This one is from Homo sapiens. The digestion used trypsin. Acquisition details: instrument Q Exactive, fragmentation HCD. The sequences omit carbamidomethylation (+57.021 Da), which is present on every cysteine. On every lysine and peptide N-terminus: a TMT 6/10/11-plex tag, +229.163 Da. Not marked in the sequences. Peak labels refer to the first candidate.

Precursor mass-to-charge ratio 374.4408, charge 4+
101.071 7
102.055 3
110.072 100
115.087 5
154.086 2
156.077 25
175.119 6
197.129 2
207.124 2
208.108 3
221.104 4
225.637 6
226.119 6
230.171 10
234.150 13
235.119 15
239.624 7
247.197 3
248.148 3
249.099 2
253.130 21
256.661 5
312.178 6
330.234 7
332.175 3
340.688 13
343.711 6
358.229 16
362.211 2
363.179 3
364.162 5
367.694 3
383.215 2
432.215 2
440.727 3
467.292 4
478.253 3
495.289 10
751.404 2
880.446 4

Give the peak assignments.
{"y1": 156.077, "y2": 253.130, "y4++": 239.624, "b1": 358.229, "b2": 495.289, "b2++": 248.148, "b3++": 312.178, "b4++": 340.688, "b5": 751.404, "b6": 880.446, "b6++": 440.727, "y2-H2O": 235.119, "y3-H2O": 363.179, "y3-NH3": 364.162, "b4-NH3++": 332.175, "b5-NH3++": 367.694, "b6-NH3++": 432.215, "a1": 330.234, "a2": 467.292, "internal PQ": 226.119, "imm Q": 101.071, "imm E": 102.055, "imm H": 110.072, "cleaved tag": 230.171}

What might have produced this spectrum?
QHQGAEHPQPH
Probability correct: 99%

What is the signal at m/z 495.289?
m/z 495.289 is assigned as b2, that is, the first 2 residues (QH), charge 1+.

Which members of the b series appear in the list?
b1, b2, b3, b4, b5 and b6.